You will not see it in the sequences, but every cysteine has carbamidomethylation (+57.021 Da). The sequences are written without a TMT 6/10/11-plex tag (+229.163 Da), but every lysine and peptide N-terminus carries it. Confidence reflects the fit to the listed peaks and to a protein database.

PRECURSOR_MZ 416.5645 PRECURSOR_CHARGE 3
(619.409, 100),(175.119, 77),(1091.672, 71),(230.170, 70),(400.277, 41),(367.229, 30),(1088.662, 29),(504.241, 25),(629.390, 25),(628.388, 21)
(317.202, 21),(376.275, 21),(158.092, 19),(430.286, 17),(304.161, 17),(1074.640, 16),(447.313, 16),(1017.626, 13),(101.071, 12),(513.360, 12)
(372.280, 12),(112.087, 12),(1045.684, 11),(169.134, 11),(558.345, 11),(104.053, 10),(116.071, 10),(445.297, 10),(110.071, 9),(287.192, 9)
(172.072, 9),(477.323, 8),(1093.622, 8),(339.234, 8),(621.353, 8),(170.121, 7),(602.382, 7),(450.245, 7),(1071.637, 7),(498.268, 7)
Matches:
- SLQSVAEER, 0.99
Formula: C49[13C]4H91N14[15N]O19 | Monoisotopic mass: 1246.6720 Da | Error: -0.3 ppm | Share of listed intensity explained: 34% | Cleavages seen: 6 of 8 | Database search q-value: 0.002 | Source protein: Large ribosomal subunit protein eL15 (RPL15, P61313) | Protein positions: 97-105 | Species: Homo sapiens | Order not shown by the fragments: S4-V5, A6-E7
Fragment ions: 175.119 -> y1, 230.170 -> cleaved tag, 504.241 -> y4, 317.202 -> b1, 158.092 -> y1-NH3, 430.286 -> b2, 304.161 -> y2, 101.071 -> imm. Q, 112.087 -> imm. R-NH3, 558.345 -> b3

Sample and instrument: organism=Homo sapiens. Sample conditions: material: esophageal biopsy; multiplexed: Barrett's esophagus, paired adjacent normal and non-Barrett's control biopsies. The digest was prepared with trypsin. Data were collected on Q Exactive HF-X. The peak lists were processed by MaxQuant, which moves fragments of known charge to their 1+ m/z.